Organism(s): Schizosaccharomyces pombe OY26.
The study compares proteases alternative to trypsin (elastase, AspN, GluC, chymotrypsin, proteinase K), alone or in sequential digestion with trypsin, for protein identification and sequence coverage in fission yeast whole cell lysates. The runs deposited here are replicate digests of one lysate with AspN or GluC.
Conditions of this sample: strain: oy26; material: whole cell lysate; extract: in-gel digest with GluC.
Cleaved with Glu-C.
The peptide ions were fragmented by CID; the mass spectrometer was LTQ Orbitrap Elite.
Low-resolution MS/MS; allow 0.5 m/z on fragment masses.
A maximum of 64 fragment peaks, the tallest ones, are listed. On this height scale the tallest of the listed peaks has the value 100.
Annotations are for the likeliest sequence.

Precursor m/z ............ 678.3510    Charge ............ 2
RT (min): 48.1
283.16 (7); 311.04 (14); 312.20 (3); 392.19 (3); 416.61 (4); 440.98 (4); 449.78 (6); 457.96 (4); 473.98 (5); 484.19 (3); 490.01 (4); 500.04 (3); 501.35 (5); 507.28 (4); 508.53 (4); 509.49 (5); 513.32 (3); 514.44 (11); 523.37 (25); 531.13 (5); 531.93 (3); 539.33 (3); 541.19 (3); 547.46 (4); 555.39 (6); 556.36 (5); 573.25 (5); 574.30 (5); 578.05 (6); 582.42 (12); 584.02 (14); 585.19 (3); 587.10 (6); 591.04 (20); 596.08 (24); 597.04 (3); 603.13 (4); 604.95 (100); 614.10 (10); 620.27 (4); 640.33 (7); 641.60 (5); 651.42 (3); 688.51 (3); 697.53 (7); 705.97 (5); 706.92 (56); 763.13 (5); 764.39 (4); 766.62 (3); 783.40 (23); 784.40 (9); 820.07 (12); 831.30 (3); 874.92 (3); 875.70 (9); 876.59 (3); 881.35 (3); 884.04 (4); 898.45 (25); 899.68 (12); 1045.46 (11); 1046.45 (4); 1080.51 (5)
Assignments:
311.04	y2
573.25	y4
614.10	y10^2
484.19	b4
555.39	b5
783.40	b7
898.45	b8
1045.46	b9
523.37	b9^2
604.95	b10^2
651.42	b6-17
881.35	b8-17
784.40	b7 isotope
1046.45	b9 isotope
ID: KARKAIDDFYE (confident)
Modified residues: none | Formula: C61H94N16O19 | Calculated monoisotopic mass: 1354.6881 Da | Precursor mass error: -0.5 ppm | Explained intensity: 41% | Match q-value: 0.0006 | Protein: Clathrin light chain (clc1, Q9USP6) | Position in protein: 137-147 | Protein's organism: Schizosaccharomyces pombe | Residues whose order the peaks leave open: A2-K4, I6-D7